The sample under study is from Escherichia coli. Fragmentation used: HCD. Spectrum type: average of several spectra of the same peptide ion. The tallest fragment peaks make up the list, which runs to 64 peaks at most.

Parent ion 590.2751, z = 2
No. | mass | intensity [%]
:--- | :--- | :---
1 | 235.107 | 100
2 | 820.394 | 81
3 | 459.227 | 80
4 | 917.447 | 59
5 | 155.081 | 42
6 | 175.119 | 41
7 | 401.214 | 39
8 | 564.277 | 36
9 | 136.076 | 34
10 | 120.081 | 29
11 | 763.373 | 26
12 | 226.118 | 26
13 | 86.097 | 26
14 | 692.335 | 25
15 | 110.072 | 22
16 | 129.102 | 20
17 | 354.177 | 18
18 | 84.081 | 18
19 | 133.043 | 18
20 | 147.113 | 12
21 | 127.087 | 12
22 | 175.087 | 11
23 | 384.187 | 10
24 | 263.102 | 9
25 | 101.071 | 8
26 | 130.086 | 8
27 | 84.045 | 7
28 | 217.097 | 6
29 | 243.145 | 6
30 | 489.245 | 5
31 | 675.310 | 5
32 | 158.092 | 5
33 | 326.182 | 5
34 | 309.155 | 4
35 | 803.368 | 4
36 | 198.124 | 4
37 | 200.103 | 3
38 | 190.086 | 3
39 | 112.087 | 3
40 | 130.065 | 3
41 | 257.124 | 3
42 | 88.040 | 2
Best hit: DFPGAQYPER - confident
Modifications: none | Bonds covered: 7 of 9 | Taxon: Escherichia coli | Order not shown by the fragments: D1-F2, P8-E9
Peak identities:
y1 175.119
y3 401.214
y4 564.277
y5 692.335
y6 763.373
y7 820.394
y8 917.447
y8 2+ 459.227
b2 263.102
y1-NH3 158.092
y3-NH3 384.187
y5-NH3 675.310
y7-NH3 803.368
a1 88.040
a2 235.107
internal PG-CO 127.087
internal PG 155.081
internal AQ 200.103
internal PGA 226.118
internal GAQ 257.124
internal PGAQ 354.177
immonium E-H2O 84.045
immonium Q 101.071
immonium R-NH3 112.087
immonium F 120.081
immonium Y 136.076